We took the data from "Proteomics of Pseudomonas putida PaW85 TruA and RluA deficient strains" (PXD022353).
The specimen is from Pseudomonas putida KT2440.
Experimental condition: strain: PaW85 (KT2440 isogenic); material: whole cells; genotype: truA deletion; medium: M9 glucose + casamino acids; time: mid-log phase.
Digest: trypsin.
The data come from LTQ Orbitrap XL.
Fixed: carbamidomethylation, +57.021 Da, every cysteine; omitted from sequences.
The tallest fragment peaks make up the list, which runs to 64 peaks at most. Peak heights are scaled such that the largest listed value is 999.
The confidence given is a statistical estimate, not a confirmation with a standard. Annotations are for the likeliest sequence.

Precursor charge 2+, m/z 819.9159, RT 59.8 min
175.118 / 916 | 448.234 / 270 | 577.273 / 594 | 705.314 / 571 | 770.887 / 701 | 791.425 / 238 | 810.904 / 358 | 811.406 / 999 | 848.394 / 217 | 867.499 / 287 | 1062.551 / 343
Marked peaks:
  175.118 y1
  448.234 y4
  577.273 y5
  791.425 b7
  810.904 p-H2O++
  811.406 p-NH3++
  848.394 y7
  1062.551 b9
Candidate: LITYGKDRDEAMAR [0.90]
Modifications: none
Molecular formula: C69H115N21O23S
Precursor error: -1.4 ppm
Cleavages seen: 4 of 13
Protein match: Biotin carboxylase (accC, Q88QD6)
Species: Pseudomonas putida